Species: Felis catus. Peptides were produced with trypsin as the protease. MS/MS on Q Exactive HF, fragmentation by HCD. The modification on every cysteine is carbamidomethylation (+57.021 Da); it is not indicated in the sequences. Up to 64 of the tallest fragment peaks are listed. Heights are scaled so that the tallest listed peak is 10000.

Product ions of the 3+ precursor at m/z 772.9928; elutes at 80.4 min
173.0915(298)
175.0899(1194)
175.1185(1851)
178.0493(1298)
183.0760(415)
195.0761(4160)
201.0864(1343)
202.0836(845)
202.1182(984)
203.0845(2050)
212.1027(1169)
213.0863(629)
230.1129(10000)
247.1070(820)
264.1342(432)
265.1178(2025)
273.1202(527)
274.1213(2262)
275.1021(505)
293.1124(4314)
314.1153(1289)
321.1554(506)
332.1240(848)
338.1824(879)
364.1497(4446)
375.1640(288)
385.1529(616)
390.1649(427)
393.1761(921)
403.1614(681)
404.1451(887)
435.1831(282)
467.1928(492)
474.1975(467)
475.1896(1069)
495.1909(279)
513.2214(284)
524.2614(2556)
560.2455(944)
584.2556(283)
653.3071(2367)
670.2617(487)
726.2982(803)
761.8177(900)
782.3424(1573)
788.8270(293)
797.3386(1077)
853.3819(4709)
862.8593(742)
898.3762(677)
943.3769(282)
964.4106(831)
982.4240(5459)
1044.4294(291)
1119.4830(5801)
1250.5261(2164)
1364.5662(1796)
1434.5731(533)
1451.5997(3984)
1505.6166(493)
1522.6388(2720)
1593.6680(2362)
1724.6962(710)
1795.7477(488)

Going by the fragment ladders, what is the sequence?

Taking the precursor at m/z 772.9928 with its charge of 3+, we get a neutral mass of 2315.957 Da.

Reading from the C-terminal end, the y series starts at water plus a proton (19.018):
y1 175.1185: +156.1007 = R
y2 338.1824: +163.0639 = Y
y3 524.2614: +186.0790 = W
y4 653.3071: +129.0457 = E
y5 782.3424: +129.0353 = E
y6 853.3819: +71.0395 = A
y7 982.4240: +129.0421 = E
y8 1119.4830: +137.0590 = H
y9 1250.5261: +131.0431 = M
y10 1364.5662: +114.0401 = N
y11 1451.5997: +87.0335 = S
y12 1522.6388: +71.0391 = A
y13 1593.6680: +71.0292 = A
y14 1724.6962: +131.0282 = M
y15 1795.7477: +71.0515 = A
Gap from the last y ion to MH+: 521.22 = residues left unassigned

b series read N-terminus first; origin at a proton (1.007):
b2 230.1129: +229.1056 = possibly Q + T (order not shown)
b3 393.1761: +163.0632 = Y

Given the precursor mass, the b ion at 393.1761 and the y ion at 1795.7477 break bonds that are 129.05 apart: E

From these steps alone: <229.1056>YEAMAASNMHEAEEWYR.

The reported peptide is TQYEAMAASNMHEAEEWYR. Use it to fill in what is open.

TQ weighs 229.106, for the gap of 229.1056.
The peptide's calculated mass is 2315.958 Da.

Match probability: 99%
Fragment assignments:
  173.0915 int(EA-CO)
  175.0899 int(AM-CO)
  175.1185 y1
  183.0760 int(EA-H2O)
  201.0864 int(EA)
  202.0836 int(SN)
  202.1182 a2
  203.0845 int(AM)
  212.1027 b2-H2O
  213.0863 b2-NH3
  230.1129 b2
  265.1178 int(YE-CO)
  273.1202 int(ASN)
  274.1213 int(AMA)
  275.1021 int(YE-H2O)
  293.1124 int(YE)
  314.1153 int(EAM-H2O)
  321.1554 y2-NH3
  332.1240 int(EAM)
  338.1824 y2
  364.1497 int(YEA)
  375.1640 b3-H2O
  393.1761 b3
  403.1614 int(EAMA)
  495.1909 int(YEAM)
  524.2614 y3
  560.2455 y8++
  653.3071 y4
  726.2982 y11++
  761.8177 y12++
  782.3424 y5
  788.8270 y13-NH3++
  797.3386 y13++
  853.3819 y6
  862.8593 y14++
  898.3762 y15++
  964.4106 y7-H2O
  982.4240 y7
  1044.4294 y17++
  1119.4830 y8
  1250.5261 y9
  1364.5662 y10
  1434.5731 y11-NH3
  1451.5997 y11
  1505.6166 y12-NH3
  1522.6388 y12
  1593.6680 y13
  1724.6962 y14
  1795.7477 y15